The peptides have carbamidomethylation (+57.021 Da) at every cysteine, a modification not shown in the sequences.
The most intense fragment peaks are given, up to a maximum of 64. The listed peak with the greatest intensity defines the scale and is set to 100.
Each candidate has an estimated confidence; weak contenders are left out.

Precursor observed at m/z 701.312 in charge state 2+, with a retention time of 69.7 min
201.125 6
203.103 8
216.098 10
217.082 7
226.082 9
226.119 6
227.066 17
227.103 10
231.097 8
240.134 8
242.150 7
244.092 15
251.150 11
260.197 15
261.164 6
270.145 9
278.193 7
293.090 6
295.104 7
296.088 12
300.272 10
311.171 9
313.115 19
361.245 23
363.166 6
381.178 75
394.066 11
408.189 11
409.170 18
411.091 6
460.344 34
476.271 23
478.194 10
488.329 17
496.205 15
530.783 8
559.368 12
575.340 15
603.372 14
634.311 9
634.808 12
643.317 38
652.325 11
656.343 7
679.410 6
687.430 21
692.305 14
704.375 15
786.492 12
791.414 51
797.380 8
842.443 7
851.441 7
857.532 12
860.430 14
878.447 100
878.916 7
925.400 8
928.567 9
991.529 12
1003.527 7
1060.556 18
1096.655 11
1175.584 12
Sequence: QDS(ph)LSSEVDTLK (0.99)
Mods: phosphorylation on S3 | Monoisotopic mass: 1400.6072 Da | Intensity explained: 44% | Bonds covered: 8 of 11 | From protein: Golgin subfamily A member 3 (GOLGA3, Q08378) | Location: 463-474 | Order not fixed by the main ion series: Q1-D2, S6-E7, L11-K12
Marked peaks:
260.197: y2
361.245: y3
476.271: y4
575.340: y5
791.414: y7
878.447: y8
991.529: y9
244.092: b2
411.091: b3
860.430: y8-H2O
1060.556: y10-H3PO4
530.783: y10-H3PO4^2
1175.584: y11-H3PO4
226.082: b2-H2O
227.066: b2-NH3
313.115: b3-H3PO4
394.066: b3-NH3
216.098: a2
652.325: parent-H3PO4^2
692.305: parent-H2O^2
201.125: LS internal
217.082: SE internal

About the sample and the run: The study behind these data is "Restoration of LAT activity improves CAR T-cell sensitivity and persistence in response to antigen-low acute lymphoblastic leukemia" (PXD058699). Derived from Homo sapiens. The enzyme used for digestion was trypsin. Recorded with HCD fragmentation (instrument: Q Exactive HF-X).